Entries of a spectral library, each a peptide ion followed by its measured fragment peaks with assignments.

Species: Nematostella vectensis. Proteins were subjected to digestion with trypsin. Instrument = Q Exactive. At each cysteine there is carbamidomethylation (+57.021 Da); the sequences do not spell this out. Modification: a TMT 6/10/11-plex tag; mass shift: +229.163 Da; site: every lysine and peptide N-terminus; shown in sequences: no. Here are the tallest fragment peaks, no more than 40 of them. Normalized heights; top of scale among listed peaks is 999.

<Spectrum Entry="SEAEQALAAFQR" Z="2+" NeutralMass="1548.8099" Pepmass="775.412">
<mz_values>101.071 110.071 112.087 120.081 136.075 138.054 140.047 155.081 158.092 168.065 175.118 176.159 188.159 191.102 230.169 266.078 286.150 307.104 317.200 325.115 369.208 376.274 418.248 446.243 517.279 646.321 662.342 845.416 905.502 958.500 1029.538 1034.541 1105.583 1133.513 1134.513 1234.621 1321.652 1375.669 1392.688 1532.799</mz_values>
<intensity_values>160 288 140 613 135 143 999 142 144 207 899 202 139 142 906 168 220 265 162 156 194 153 136 355 177 325 111 598 198 270 169 121 251 121 252 167 278 196 719 280</intensity_values>
<assignment>"Imm-Q" "" "Imm-R-17" "Imm-F" "" "" "" "" "y(1)-17" "" "y(1)" "" "" "" "intact tag" "" "y(2)-17" "" "b(1)" "" "" "" "a(2)" "b(2)" "b(3)" "b(4)" "" "b(6)" "" "b(7)" "b(8)" "" "" "" "" "" "" "" "" ""</assignment>
</Spectrum>
Assignment confidence: 0.99

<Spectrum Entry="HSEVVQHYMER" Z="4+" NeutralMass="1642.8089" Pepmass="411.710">
<mz_values>101.071 102.055 110.071 136.075 158.092 171.149 175.118 176.159 189.086 201.123 217.081 221.103 230.169 249.097 267.115 269.124 287.134 301.129 304.160 339.233 367.228 426.265 435.201 436.250 454.260 537.297 555.307 565.292 583.302 598.263 636.364 654.375 664.359 682.370 735.322 781.438 845.370 846.354 863.380 962.448</mz_values>
<intensity_values>168 97 999 319 35 69 280 64 66 43 84 65 190 64 38 40 46 36 72 565 418 54 270 87 123 60 83 107 328 362 38 80 71 288 269 102 73 39 77 56</intensity_values>
<assignment>"Imm-Q" "Imm-E" "Imm-H" "Imm-Y" "y(1)-17" "" "y(1)" "" "internal SE-28" "" "internal SE" "" "intact tag" "" "" "" "y(2)-17" "internal HY" "y(2)" "a(1)" "b(1)" "a(2)" "y(3)" "b(2)-18" "b(2)" "" "a(3)" "b(3)-18" "b(3)" "y(4)" "" "a(4)" "b(4)-18" "b(4)" "y(5)" "b(5)" "y(6)-18" "y(6)-17" "y(6)" "y(7)"</assignment>
</Spectrum>
Assignment confidence: 0.99

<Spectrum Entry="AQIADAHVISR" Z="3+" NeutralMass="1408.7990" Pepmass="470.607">
<mz_values>110.071 112.087 116.070 136.075 158.092 175.118 181.108 192.076 209.102 209.139 230.169 237.134 245.123 262.150 301.206 318.232 321.154 375.233 401.269 416.233 429.264 474.301 514.353 542.348 581.281 602.311 611.360 613.385 682.396 728.411 781.359 782.357 797.423 799.448 868.460 890.501 908.512 936.506 939.485 1147.625</mz_values>
<intensity_values>999 68 46 141 109 389 80 58 178 92 110 79 113 80 104 43 41 341 73 59 444 535 61 186 58 114 402 68 181 512 68 159 93 206 64 40 42 50 556 69</intensity_values>
<assignment>"Imm-H" "Imm-R-17" "" "" "y(1)-17" "y(1)" "internal AH-28" "" "internal AH" "internal HV-28" "intact tag" "internal HV" "y(2)-17" "y(2)" "b(1)" "" "" "y(3)" "a(2)" "" "b(2)" "y(4)" "a(3)" "b(3)" "" "" "y(5)" "b(4)" "y(6)" "b(5)" "" "" "y(7)" "b(6)" "y(8)" "" "a(7)" "b(7)" "" ""</assignment>
</Spectrum>
Assignment confidence: 0.99

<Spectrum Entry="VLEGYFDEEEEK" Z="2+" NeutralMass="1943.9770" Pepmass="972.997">
<mz_values>102.055 110.071 120.081 140.047 158.136 159.092 175.119 176.159 188.159 230.170 249.123 259.092 277.118 301.243 329.238 376.275 406.161 442.321 489.360 505.318 571.363 628.386 634.362 647.429 734.461 763.401 791.449 892.446 964.493 1007.472 1008.530 1053.541 1312.630 1318.602 1374.614 1504.669 1617.748 1770.823 1787.860 1788.861</mz_values>
<intensity_values>49 77 337 112 50 69 53 114 59 999 110 49 173 251 407 436 82 157 81 114 209 82 64 78 70 64 50 102 117 70 47 103 53 57 69 73 98 50 82 316</intensity_values>
<assignment>"Imm-E" "" "Imm-F" "" "" "" "" "" "" "intact tag" "" "internal EE" "" "a(1)" "b(1)" "y(1)" "" "b(2)" "" "y(2)" "b(3)" "b(4)" "y(3)" "" "" "y(4)" "b(5)" "y(5)" "" "y(6)" "" "b(7)" "" "" "y(9)" "" "" "" "" ""</assignment>
</Spectrum>
Assignment confidence: 0.99

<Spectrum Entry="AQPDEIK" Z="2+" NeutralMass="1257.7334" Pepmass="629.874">
<mz_values>110.071 156.101 175.118 176.159 188.159 219.133 230.169 273.211 301.206 318.233 342.128 376.274 401.270 429.264 489.358 506.820 508.950 520.817 597.810 600.390 606.860 618.400 641.343 673.352 733.427 770.385 830.479 883.469 884.538 940.526 941.509 941.557 958.537 1012.634 1029.574 1083.590 1100.611 1101.608 1192.611 1240.729</mz_values>
<intensity_values>50 56 82 165 95 107 928 212 621 68 59 450 253 774 233 53 93 52 324 65 83 353 338 98 74 222 820 113 72 139 85 51 91 67 148 126 324 999 81 64</intensity_values>
<assignment>"" "" "" "" "" "" "intact tag" "a(1)" "b(1)" "" "internal PDE" "y(1)" "a(2)" "b(2)" "y(2)" "" "" "" "" "y(3)-18" "" "y(3)" "b(4)" "" "y(4)" "b(5)" "y(5)" "b(6)" "" "y(6)-18" "y(6)-17" "" "y(6)" "" "" "" "" "" "" ""</assignment>
</Spectrum>
Assignment confidence: 0.99